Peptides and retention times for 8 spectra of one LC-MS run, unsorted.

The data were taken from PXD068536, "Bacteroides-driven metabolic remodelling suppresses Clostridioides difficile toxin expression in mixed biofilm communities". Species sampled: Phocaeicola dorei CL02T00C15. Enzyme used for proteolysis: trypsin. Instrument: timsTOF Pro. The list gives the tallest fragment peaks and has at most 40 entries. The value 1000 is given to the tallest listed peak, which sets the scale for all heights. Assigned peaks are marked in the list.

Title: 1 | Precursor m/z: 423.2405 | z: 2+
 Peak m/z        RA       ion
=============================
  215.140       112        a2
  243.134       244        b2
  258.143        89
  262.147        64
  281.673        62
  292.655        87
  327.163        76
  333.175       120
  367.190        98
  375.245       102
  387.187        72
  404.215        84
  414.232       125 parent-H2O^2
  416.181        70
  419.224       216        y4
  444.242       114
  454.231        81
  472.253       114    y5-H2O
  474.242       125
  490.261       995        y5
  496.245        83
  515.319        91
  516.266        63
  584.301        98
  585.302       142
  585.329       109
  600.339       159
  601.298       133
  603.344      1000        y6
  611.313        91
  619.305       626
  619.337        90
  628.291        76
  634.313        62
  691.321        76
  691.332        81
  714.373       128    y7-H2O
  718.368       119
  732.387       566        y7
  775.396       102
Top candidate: IEIAGTNK (confidence 99%)
Recorded at 23.9 min

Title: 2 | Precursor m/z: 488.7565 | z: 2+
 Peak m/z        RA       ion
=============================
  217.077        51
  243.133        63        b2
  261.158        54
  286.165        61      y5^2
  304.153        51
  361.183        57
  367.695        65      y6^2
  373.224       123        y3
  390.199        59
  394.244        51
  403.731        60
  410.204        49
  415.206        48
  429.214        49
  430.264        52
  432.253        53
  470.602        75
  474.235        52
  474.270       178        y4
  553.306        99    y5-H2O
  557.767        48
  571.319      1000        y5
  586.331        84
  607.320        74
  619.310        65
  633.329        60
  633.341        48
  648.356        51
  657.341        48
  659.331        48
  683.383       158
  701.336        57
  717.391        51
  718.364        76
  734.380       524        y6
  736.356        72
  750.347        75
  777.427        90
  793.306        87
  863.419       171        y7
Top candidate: LEYPTPTR (confidence 99%)
Recorded at 29.7 min

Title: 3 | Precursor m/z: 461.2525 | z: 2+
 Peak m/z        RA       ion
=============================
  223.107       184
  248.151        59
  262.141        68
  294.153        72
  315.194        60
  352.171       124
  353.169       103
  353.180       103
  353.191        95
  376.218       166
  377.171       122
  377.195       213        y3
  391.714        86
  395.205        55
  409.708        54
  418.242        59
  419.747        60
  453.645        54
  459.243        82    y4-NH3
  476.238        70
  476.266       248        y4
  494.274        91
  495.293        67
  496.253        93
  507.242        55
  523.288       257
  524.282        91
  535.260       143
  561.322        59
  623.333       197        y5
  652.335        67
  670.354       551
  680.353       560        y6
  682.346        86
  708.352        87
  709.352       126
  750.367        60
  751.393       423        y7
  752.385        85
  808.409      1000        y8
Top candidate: LGAGFVMAR (confidence 99%)
Recorded at 38.2 min

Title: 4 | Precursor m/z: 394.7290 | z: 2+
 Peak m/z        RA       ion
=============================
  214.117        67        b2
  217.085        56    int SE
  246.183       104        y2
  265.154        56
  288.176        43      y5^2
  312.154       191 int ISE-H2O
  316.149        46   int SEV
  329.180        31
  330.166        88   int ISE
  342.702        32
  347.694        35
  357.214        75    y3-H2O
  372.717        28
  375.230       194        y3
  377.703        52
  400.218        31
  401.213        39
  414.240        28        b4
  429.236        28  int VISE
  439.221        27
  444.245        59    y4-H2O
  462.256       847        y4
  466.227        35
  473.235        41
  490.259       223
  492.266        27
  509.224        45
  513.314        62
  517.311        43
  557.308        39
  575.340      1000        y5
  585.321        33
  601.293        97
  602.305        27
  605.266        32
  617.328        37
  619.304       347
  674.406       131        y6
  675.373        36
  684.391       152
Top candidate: NVISEVK (confidence 99%)
Recorded at 26.0 min

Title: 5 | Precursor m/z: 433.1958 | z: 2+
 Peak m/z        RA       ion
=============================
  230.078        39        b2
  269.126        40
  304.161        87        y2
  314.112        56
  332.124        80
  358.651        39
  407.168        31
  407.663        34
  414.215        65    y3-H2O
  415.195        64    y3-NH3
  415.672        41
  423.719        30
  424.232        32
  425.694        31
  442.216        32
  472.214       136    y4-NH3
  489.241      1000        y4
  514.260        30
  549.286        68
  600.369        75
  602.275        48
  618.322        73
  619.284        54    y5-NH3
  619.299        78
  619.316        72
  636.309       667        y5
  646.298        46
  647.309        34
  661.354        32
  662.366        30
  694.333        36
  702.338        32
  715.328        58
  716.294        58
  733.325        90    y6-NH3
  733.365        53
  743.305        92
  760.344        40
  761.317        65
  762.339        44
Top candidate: DNFGQER (confidence 95%)
Recorded at 19.7 min

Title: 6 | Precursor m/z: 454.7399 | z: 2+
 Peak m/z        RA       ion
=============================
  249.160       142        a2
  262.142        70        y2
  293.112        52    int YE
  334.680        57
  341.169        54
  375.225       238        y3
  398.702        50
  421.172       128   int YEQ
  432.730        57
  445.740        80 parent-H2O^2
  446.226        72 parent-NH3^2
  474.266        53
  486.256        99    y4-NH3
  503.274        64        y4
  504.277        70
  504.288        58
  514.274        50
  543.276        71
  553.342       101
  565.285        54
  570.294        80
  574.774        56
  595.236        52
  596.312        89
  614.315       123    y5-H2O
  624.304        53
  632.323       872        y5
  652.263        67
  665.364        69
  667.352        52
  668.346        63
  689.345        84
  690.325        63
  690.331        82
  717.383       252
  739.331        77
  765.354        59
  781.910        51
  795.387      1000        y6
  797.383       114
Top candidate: IYEQIDK (confidence 99%)
Recorded at 24.3 min

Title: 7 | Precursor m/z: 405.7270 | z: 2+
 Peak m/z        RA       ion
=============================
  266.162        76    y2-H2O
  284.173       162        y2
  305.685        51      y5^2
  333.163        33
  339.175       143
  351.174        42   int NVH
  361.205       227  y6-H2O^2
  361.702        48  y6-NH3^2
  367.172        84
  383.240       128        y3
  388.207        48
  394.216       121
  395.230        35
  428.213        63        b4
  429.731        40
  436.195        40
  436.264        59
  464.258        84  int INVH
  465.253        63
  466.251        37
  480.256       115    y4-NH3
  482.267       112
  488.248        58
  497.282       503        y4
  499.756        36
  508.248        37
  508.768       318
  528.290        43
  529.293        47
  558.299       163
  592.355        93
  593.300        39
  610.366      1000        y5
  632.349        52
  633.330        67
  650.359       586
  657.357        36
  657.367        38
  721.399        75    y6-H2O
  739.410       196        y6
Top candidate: AEINVHK (confidence 99%)
Recorded at 18.0 min

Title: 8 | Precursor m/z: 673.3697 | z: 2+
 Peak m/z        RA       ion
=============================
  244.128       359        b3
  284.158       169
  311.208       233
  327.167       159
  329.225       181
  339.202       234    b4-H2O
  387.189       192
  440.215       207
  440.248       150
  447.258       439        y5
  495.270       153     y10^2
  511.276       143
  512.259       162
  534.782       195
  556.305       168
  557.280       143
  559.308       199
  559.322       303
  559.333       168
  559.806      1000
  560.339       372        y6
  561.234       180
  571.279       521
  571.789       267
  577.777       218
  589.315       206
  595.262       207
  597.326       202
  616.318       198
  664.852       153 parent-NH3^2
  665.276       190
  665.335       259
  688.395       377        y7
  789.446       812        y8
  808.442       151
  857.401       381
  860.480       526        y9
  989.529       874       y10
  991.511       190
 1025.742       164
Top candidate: GVSIEATQISGVGK (confidence 99%)
Recorded at 36.2 min